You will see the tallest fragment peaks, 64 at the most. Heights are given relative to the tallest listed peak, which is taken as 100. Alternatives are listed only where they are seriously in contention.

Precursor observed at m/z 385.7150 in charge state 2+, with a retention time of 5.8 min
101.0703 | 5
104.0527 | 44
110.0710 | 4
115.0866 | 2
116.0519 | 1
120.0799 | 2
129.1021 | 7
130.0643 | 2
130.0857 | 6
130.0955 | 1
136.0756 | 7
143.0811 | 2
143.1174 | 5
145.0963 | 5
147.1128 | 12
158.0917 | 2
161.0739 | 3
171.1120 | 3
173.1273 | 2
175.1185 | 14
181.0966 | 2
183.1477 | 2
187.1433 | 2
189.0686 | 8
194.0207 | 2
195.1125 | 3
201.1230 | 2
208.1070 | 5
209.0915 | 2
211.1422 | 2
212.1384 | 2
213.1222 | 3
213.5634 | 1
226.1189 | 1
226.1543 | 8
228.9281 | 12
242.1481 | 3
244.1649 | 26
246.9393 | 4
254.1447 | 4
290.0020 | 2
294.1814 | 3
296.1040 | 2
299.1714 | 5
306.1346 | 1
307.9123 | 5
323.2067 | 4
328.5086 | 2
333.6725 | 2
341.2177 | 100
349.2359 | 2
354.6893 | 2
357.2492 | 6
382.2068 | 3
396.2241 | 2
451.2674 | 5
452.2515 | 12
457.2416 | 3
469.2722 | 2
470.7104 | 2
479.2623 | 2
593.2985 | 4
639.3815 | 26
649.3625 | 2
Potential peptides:
#1 MGIQPPK - leaning
#2 MGLQPPK - doubtful
Neutral mass: 769.415 Da
Annotated peaks, taking the likeliest candidate:
101.0703 Imm-Q
104.0527 Imm-M
129.1021 y(1)-H2O
130.0857 y(1)-NH3
143.1174 int. GI-CO
147.1128 y(1)
161.0739 a(2)
171.1120 int. GI
189.0686 b(2)
195.1125 int. PP
226.1189 int. QP
226.1543 y(2)-H2O
242.1481 int. IQ
244.1649 y(2)
299.1714 int. GIQ
323.2067 y(3)-H2O
341.2177 y(3)
396.2241 int. GIQP
451.2674 y(4)-H2O
452.2515 y(4)-NH3
469.2722 y(4)
639.3815 y(6)

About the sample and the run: Cleaved with trypsin. Acquisition instrument: Orbitrap Fusion Lumos.